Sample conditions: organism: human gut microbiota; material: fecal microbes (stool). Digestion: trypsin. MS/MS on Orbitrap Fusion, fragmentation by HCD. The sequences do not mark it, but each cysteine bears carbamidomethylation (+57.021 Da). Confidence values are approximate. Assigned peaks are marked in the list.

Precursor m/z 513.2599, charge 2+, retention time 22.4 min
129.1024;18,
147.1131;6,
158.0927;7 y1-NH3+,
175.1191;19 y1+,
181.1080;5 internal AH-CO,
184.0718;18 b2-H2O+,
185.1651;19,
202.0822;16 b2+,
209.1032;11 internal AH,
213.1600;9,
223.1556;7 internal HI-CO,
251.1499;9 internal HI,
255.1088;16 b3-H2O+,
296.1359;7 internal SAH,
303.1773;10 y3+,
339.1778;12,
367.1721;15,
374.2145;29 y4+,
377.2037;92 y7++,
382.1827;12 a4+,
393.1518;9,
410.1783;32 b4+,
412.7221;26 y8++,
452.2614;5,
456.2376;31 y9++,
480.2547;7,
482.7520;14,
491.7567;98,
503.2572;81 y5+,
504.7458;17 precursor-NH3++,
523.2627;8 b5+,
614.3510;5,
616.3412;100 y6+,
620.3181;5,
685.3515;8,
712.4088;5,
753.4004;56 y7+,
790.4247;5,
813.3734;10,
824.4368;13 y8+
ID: (+43.01)-ASAHIEAGAR
Confidence: 0.90
Chemical formula: C41H68N16O15; Calculated monoisotopic mass: 1024.5050 Da; Mass error: +0.2 ppm; Bond coverage: 8 of 9; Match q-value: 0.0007; Residues whose order the peaks leave open: G8-A9